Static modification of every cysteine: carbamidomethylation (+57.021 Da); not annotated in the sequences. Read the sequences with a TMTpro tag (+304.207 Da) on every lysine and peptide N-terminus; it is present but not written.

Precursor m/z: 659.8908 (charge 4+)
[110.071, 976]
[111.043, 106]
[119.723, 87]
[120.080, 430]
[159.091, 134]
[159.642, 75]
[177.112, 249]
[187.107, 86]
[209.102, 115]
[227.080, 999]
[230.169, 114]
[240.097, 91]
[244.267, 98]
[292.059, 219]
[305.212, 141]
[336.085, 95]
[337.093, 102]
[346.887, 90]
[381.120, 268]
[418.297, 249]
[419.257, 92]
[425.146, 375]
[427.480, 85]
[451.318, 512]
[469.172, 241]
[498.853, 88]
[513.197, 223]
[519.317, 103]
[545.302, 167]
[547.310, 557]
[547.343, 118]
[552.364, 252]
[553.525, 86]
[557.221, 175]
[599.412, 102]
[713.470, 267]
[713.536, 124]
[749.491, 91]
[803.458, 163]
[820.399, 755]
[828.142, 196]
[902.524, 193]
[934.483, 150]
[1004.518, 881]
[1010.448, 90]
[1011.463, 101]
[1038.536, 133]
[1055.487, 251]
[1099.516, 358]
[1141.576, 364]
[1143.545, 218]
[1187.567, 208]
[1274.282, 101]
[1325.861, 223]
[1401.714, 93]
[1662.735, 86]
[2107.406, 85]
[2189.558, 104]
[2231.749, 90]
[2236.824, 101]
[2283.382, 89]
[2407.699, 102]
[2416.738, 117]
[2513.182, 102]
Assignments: 110.071 is Imm-H, 305.212 is whole tag, 451.318 is y1+, 498.853 is y3++, 820.399 is b5+, 1004.518 is b7+, 1141.576 is b8+, 1325.861 is y6+
Rank 1: AGEEELAHAVETVLKK
Confidence: strong
Modified residues: only the fixed ones; Calculated mass: 2635.5367 Da; Precursor mass error: -1.0 ppm; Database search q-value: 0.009; Order not fixed by the main ion series: A1-E5, L6-A7, A9-V10, E11-V13, L14-K15

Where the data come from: Proteolysis: trypsin. Tandem mass spectra were obtained on Orbitrap Exploris 480. Note that fragments of known charge are reported as if singly charged.